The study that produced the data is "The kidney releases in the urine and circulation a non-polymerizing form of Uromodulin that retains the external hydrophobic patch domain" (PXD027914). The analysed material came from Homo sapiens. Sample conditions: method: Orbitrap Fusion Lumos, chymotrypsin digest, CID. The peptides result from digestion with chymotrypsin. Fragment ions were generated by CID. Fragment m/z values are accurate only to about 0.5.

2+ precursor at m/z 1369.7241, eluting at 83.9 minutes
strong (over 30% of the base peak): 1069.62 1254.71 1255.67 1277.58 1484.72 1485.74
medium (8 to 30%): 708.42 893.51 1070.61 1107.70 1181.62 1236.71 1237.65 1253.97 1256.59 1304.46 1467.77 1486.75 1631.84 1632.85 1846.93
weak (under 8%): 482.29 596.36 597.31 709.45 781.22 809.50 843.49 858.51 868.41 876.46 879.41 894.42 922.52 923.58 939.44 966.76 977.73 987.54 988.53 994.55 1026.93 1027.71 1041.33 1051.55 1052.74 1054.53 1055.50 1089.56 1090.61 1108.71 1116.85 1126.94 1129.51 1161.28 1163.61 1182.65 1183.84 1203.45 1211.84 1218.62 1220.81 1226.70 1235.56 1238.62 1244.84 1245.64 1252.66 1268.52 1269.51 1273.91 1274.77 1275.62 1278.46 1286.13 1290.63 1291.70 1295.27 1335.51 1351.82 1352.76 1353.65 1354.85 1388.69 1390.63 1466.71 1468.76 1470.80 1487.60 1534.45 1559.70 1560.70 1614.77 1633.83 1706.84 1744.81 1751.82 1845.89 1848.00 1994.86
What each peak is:
858.51 → y8
987.54 → y9
1290.63 → y12
1484.72 → y14
1631.84 → y15
1845.89 → y17
1277.58 → y24++
482.29 → b5
596.36 → b6
893.51 → b9
994.55 → b10
1107.70 → b11
1254.71 → b12
1351.82 → b13
1751.82 → b17
1253.97 → b24++
1304.46 → b25++
1466.71 → y14-H2O
1467.77 → y14-NH3
1614.77 → y15-NH3
876.46 → b9-NH3
1089.56 → b11-H2O
1236.71 → b12-H2O
1237.65 → b12-NH3
1226.70 → a12
597.31 → b6 isotope
894.42 → b9 isotope
988.53 → y9 isotope
1108.71 → b11 isotope
1238.62 → b12-NH3 isotope
1255.67 → b12 isotope
1291.70 → y12 isotope
1468.76 → y14-NH3 isotope
1485.74 → y14 isotope
1632.85 → y15 isotope
Assignment: GQPKANPTVTLFPPSSEELQANKATL
Match confidence: 99%
Mods: none; Theoretical neutral mass: 2737.4287 Da; Precursor error: +1.8 ppm; Explained intensity: 63%; Bonds covered: 13 of 25; Order not fixed by the main ion series: G1-Q2, P3-A5, P7-V9, S15-E17, L19-A24